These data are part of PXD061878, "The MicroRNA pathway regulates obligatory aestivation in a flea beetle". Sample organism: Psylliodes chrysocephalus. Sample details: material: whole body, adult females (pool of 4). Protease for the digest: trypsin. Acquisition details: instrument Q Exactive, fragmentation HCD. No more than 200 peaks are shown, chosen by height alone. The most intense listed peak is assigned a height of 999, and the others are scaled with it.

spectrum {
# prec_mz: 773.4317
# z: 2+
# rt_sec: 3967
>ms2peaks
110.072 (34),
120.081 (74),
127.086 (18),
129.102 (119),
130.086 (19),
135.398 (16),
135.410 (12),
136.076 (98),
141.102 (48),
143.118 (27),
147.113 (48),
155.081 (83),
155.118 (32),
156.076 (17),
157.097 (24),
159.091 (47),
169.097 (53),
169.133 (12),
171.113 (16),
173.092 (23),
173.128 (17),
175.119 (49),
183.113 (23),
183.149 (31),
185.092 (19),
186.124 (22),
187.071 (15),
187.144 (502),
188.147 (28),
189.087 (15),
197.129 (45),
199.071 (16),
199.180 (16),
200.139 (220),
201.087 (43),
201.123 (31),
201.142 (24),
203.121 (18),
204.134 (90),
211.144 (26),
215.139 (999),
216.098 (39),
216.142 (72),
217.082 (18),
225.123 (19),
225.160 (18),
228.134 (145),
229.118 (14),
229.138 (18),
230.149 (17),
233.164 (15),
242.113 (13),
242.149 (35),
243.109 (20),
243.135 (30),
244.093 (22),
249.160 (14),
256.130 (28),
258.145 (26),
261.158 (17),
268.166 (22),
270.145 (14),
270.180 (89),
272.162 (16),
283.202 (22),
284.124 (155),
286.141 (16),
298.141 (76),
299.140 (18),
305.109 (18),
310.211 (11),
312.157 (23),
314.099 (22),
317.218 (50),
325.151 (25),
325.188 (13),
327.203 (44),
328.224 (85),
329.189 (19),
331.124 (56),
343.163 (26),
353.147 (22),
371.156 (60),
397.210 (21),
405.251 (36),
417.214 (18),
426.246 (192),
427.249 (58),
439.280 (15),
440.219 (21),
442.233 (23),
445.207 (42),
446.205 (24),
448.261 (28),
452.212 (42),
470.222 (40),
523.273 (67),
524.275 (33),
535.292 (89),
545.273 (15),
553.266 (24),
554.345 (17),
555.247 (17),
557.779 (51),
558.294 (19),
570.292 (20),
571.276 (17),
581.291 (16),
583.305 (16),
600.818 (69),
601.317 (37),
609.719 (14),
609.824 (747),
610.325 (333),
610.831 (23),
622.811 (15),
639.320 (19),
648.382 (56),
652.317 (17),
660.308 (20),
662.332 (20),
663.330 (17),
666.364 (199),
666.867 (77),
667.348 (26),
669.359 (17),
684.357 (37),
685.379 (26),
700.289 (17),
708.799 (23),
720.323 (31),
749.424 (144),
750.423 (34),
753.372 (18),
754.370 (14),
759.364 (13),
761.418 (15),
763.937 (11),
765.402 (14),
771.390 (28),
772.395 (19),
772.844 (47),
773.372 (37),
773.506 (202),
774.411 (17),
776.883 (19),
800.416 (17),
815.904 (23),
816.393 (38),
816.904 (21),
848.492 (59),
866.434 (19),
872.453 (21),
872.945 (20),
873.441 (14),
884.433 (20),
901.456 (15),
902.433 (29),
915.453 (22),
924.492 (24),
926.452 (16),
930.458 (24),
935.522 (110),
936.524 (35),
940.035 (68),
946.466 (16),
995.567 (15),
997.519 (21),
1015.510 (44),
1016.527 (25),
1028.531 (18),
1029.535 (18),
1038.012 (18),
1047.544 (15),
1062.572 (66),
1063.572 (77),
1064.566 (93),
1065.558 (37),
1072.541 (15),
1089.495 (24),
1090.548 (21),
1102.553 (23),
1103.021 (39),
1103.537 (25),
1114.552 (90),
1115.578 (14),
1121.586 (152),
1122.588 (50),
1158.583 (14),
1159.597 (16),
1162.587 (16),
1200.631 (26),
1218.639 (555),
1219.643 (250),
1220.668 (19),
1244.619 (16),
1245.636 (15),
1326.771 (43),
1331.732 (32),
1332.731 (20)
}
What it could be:
- TLLPGESVTLSMLGK, probability 0.99
Molecular formula: C68H120N16O22S; Calculated monoisotopic mass: 1544.8484 Da; Explained intensity: 57%; Protein: Uncharacterized protein (PSYICH_LOCUS2528, A0A9P0G8X2); Organism: Psylliodes chrysocephalus; Neutral mass: 1544.849 Da
Peak labels:
215.139 → b2
609.824 → y12(2+)
1218.639 → y12
187.144 → a2
610.325 → y12(2+) 13C
1219.643 → y12 13C
666.364 → y13(2+)
284.124 → int PGE
1121.586 → y11
749.424 → y7
129.102 → y1-H2O
935.522 → y9
1064.566 → y10
204.134 → y2
535.292 → y5
328.224 → b3
155.081 → int PG
666.867 → y13(2+) 13C
216.142 → b2 13C
600.818 → y12-H2O(2+)
371.156 → int PGES
848.492 → y8
648.382 → y6
1122.588 → y11 13C
317.218 → y3
147.113 → y1
197.129 → b2-H2O
470.222 → int PGESV
601.317 → y12-H2O(2+) 13C
936.524 → y9 13C
750.423 → y7 13C
1331.732 → y13
201.123 → int VT
183.149 → int LP-CO
448.261 → y4
188.147 → a2 13C
143.118 → int LG-CO
1200.631 → y12-H2O
211.144 → int LP
183.113 → int VT-H2O
610.831 → y12(2+) 13C2
186.124 → y2-H2O
268.166 → int LPG
397.210 → int LPGE
1332.731 → y13 13C
130.086 → y1-NH3
217.082 → int ES
127.086 → int PG-CO
571.276 → int PGESVT
173.128 → int VT-CO
199.071 → int ES-H2O
171.113 → int LG
187.071 → int GE
1047.544 → y10-NH3
189.087 → int ES-CO
310.211 → b3-H2O